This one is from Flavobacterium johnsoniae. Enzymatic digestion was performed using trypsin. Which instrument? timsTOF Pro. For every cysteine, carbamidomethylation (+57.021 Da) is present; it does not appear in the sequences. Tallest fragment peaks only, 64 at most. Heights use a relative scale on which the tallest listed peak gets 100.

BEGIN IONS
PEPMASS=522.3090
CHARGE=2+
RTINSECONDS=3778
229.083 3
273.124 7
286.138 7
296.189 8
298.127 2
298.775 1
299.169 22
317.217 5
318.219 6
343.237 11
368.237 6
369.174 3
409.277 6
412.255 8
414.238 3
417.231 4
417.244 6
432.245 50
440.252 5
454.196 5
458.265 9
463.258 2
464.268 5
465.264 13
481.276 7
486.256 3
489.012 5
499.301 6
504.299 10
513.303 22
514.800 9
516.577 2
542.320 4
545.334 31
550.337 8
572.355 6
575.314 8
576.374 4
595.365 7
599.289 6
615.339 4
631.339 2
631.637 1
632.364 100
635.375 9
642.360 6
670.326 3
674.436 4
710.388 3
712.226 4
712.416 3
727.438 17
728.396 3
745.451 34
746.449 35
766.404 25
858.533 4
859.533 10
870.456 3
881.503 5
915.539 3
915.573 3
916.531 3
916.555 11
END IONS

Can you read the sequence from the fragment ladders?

For the precursor at m/z 522.3090 in charge state 2+, the neutral mass is 1042.603 Da.

With water plus a proton (19.018) as the starting point, the y ladder from the C-terminus reads:
y? 317.217: +298.199 = a stretch that the mass alone does not identify
y? 432.245: +115.028 = maybe D
y? 545.334: +113.089 = L/I
y? 632.364: +87.030 = S
y? 745.451: +113.087 = L/I
y? 858.533: +113.082 = L/I
y? 915.539: +57.006 = G
Spacing between the final y ion and MH+: 128.07 = Q

We read the b series from the N-terminus, starting from a proton (1.007):
b? 299.169: +298.162 = a stretch that the mass alone does not identify
b? 412.255: +113.086 = L/I

Partial sequence: QGLLSL<115.028><298.199>. L stands for leucine or isoleucine, which have the same mass.

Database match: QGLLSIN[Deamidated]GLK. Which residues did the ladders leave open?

N[Deamidated] weighs 115.027, for the gap of 115.028.
GLK weighs 298.200, for the gap of 298.199.
Total: 1042.602 Da calculated, 1042.603 Da from the precursor.

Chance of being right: 99%
Explained peaks:
- 286.138: internal-IN[Deamidated]G
- 299.169: b3
- 317.217: y3
- 412.255: b4
- 432.245: y4
- 481.276: b5-18
- 513.303: p-18(2+)
- 545.334: y5
- 615.339: y6-17
- 632.364: y6
- 727.438: y7-18
- 745.451: y7
- 766.404: b8-18
- 858.533: y8
- 915.539: y9